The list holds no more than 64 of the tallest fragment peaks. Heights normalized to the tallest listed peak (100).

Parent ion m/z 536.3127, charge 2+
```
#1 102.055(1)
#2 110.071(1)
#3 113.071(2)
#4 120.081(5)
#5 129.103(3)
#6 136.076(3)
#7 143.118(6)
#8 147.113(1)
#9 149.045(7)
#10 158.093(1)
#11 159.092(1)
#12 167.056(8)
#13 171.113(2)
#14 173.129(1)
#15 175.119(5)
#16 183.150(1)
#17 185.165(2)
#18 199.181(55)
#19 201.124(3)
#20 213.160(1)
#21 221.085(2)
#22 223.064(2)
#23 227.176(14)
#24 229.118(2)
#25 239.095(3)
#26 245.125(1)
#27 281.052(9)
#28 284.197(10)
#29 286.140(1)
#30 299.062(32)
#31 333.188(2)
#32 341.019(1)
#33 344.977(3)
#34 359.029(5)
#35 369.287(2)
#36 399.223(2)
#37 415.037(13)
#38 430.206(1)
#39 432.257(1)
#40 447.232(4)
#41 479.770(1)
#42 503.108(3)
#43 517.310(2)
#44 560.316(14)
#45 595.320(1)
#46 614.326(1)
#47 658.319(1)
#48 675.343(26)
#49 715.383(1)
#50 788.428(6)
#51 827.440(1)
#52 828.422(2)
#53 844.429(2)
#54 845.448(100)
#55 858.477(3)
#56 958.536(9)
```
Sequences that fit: unidentified

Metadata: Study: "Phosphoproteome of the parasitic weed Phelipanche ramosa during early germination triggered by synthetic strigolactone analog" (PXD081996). Proteolysis was carried out with trypsin. The measurements used Orbitrap Exploris 240 as the mass spectrometer and HCD for fragmentation.